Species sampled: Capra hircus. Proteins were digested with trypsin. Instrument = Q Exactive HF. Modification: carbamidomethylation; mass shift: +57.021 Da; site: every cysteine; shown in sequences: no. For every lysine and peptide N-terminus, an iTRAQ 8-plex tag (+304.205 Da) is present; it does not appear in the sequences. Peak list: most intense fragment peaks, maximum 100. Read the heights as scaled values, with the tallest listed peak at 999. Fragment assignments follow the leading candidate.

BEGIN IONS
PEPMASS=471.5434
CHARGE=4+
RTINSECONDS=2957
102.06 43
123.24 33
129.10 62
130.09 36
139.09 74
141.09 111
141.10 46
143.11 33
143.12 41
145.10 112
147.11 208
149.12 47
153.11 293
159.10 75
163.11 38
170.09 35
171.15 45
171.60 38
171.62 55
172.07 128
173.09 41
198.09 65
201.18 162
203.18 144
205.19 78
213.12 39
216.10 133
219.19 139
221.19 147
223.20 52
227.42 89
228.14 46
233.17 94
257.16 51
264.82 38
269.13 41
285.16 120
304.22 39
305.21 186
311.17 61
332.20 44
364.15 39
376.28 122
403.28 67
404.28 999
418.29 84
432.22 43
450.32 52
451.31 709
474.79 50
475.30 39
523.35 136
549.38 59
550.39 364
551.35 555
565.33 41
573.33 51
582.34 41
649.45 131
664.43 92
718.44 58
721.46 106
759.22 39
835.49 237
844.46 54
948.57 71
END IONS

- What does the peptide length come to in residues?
  It contains 12 residues.

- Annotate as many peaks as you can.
  172.07 -> internal GN, 173.09 -> internal TA, 198.09 -> internal NT-H2O, 216.10 -> internal NT, 228.14 -> internal NL, 285.16 -> internal IGN, 305.21 -> whole tag, 376.28 -> a1+, 404.28 -> b1+, 432.22 -> internal FIGN, 451.31 -> y1+, 523.35 -> a2+, 550.39 -> y2+, 551.35 -> b2+, 573.33 -> y8-NH3++, 649.45 -> y3+, 664.43 -> b3+, 721.46 -> b4+, 835.49 -> b5+, 948.57 -> b6+

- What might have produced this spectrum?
  VFIGNLNTAVVK
Confidence in the match: 99%
Other candidates: none

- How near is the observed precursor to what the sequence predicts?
  Error -3.0 ppm vs. calculated m/z 471.5448.

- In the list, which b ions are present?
  b1, b2, b3, b4, b5 and b6.

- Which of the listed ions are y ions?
  y1, y2 and y3.